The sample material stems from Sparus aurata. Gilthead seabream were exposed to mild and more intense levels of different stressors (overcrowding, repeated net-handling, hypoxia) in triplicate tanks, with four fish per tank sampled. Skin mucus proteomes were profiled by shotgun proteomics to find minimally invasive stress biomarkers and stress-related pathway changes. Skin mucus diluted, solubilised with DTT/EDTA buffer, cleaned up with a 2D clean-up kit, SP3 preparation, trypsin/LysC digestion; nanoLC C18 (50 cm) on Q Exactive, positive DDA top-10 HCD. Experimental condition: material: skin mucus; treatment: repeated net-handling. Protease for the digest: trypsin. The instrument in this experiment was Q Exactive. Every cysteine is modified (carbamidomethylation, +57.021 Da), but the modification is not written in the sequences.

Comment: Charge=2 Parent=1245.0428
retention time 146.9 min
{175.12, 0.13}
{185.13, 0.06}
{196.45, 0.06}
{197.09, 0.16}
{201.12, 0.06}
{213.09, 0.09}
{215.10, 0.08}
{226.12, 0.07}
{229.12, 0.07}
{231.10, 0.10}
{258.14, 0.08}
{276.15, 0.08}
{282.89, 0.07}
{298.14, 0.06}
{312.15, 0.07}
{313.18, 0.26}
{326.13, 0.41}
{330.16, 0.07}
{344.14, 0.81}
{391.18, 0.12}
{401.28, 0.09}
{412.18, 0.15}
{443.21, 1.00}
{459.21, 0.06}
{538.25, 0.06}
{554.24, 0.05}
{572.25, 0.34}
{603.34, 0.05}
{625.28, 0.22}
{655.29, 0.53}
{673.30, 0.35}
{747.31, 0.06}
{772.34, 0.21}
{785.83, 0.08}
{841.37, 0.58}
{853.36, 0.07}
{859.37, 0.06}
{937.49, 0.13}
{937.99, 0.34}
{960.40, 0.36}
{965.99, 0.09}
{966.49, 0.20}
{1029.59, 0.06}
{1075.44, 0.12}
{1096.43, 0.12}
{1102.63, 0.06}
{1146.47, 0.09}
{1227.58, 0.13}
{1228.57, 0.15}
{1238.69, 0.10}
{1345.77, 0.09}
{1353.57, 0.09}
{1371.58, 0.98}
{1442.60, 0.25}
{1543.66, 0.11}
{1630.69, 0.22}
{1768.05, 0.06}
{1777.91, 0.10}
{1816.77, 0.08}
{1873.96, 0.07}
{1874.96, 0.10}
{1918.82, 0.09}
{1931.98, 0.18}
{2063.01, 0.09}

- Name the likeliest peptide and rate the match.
  (+42.01)-ATEVETWSTAPQADGMFSFDEK
Certainty: confident
Could also be: -

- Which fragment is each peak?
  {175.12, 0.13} ?
{185.13, 0.06} ?
{196.45, 0.06} ?
{197.09, 0.16} b2-H2O
{201.12, 0.06} int. EV-CO
{213.09, 0.09} int. TE-H2O
{215.10, 0.08} b2
{226.12, 0.07} int. PQ
{229.12, 0.07} int. EV
{231.10, 0.10} int. TE
{258.14, 0.08} y2-H2O
{276.15, 0.08} y2
{282.89, 0.07} ?
{298.14, 0.06} ?
{312.15, 0.07} int. TEV-H2O
{313.18, 0.26} ?
{326.13, 0.41} b3-H2O
{330.16, 0.07} int. TEV
{344.14, 0.81} b3
{391.18, 0.12} y3
{401.28, 0.09} ?
{412.18, 0.15} int. PQAD
{443.21, 1.00} b4
{459.21, 0.06} int. TEVE
{538.25, 0.06} y4
{554.24, 0.05} b5-H2O
{572.25, 0.34} b5
{603.34, 0.05} ?
{625.28, 0.22} y5
{655.29, 0.53} b6-H2O
{673.30, 0.35} b6
{747.31, 0.06} ?
{772.34, 0.21} y6
{785.83, 0.08} ?
{841.37, 0.58} b7-H2O
{853.36, 0.07} ?
{859.37, 0.06} b7
{937.49, 0.13} ?
{937.99, 0.34} ?
{960.40, 0.36} y8
{965.99, 0.09} ?
{966.49, 0.20} ?
{1029.59, 0.06} ?
{1075.44, 0.12} y9
{1096.43, 0.12} ?
{1102.63, 0.06} ?
{1146.47, 0.09} y10
{1227.58, 0.13} ?
{1228.57, 0.15} ?
{1238.69, 0.10} ?
{1345.77, 0.09} ?
{1353.57, 0.09} y12-H2O
{1371.58, 0.98} y12
{1442.60, 0.25} y13
{1543.66, 0.11} y14
{1630.69, 0.22} y15
{1768.05, 0.06} ?
{1777.91, 0.10} ?
{1816.77, 0.08} y16
{1873.96, 0.07} ?
{1874.96, 0.10} ?
{1918.82, 0.09} ?
{1931.98, 0.18} ?
{2063.01, 0.09} ?

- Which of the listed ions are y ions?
  y2, y3, y4, y5, y6, y8, y9, y10, y12, y13, y14, y15 and y16.

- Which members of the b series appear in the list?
  b2, b3, b4, b5, b6 and b7.